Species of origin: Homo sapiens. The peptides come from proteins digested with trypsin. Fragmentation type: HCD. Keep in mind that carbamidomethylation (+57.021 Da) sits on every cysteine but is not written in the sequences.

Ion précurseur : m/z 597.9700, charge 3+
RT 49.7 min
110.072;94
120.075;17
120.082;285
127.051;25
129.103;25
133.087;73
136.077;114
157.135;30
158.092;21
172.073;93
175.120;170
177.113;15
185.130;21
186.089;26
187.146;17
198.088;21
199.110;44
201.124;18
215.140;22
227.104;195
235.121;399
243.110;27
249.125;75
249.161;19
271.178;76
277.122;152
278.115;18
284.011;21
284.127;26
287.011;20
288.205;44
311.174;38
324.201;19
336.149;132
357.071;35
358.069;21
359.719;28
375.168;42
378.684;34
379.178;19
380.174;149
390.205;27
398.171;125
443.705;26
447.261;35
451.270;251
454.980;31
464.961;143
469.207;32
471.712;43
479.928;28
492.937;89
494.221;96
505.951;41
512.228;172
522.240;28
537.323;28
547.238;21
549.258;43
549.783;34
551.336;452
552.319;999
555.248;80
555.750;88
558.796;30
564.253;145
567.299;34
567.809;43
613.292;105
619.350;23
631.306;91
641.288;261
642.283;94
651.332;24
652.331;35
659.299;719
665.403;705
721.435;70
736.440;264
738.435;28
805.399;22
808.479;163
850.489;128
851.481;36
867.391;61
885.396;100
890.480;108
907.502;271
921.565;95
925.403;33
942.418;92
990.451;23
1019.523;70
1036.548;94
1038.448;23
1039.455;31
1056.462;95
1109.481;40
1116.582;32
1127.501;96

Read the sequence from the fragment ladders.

Charge 3+ and m/z 597.9700 put the neutral mass of the precursor at 1790.888 Da.

y series from the C-terminal end, starting value H2O + H+ (19.018):
y1 175.120: +156.102 = R
y2 288.205: +113.085 = L/I
y3 451.270: +163.065 = Y
y4 552.319: +101.049 = T
y5 665.403: +113.084 = L/I
y6 736.440: +71.037 = A
y7 850.489: +114.049 = N
y8 907.502: +57.013 = G
y9 1036.548: +129.046 = E
Beyond the last y ion, up to the whole peptide (MH+): 755.35 = unidentified residues

b series (read from the N-terminus; start 1.007, a proton):
b2 235.121: +234.114 = a gap that fits A + Y, or F + S, or H + P (order open)
b4 512.228: +277.107 = a gap that fits N + Y (order open)
b5 659.299: +147.071 = F
b7 885.396: +226.097 = a gap that fits E + P (order open)
b8 942.418: +57.022 = G
b9 1056.462: +114.044 = N
b10 1127.501: +71.039 = A

b 659.299 plus y 1036.548 differs from the neutral mass plus two protons by 97.06 = P

These steps get as far as [gap 234.114][gap 277.107]FPEGNALTYLR, leaving the gaps open. L = Leu or Ile.

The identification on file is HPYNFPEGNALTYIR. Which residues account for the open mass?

The gap of 234.114 is HP, calculated 234.112.
The gap of 277.107 is YN, calculated 277.106.
The peptide's calculated mass is 1790.874 Da.

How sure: 0.99
Peak annotations:
110.07	imm. H
120.08	imm. F
136.08	imm. Y
157.14	internal AL-CO
158.09	y1-NH3+
172.07	internal GN
175.12	y1+
185.13	internal AL
186.09	internal NA
187.15	internal LT-CO
199.11	internal PE-CO
215.14	internal LT
227.10	internal PE
235.12	b2+
243.11	internal GNA
271.18	y2-NH3+
278.12	internal YN
284.13	internal PEG
288.21	y2+
324.20	y5-H2O++
359.72	y6-H2O++
375.17	internal PYN
378.68	b6++
380.17	b3-H2O+
398.17	internal PEGN
451.27	y3+
469.21	internal PEGNA
471.71	b8++
494.22	b4-H2O+
512.23	b4+
522.24	internal PYNF
552.32	y4+
555.25	b10-H2O++
555.75	b10-H2O++ M+1
558.80	y10-NH3++
564.25	b10++
631.31	a5+
641.29	b5-H2O+
659.30	b5+
665.40	y5+
736.44	y6+
850.49	y7+
867.39	b7-H2O+
885.40	b7+
890.48	y8-NH3+
907.50	y8+
942.42	b8+
1019.52	y9-NH3+
1036.55	y9+
1038.45	b9-H2O+
1056.46	b9+
1109.48	b10-H2O+
1116.58	y10-NH3+
1127.50	b10+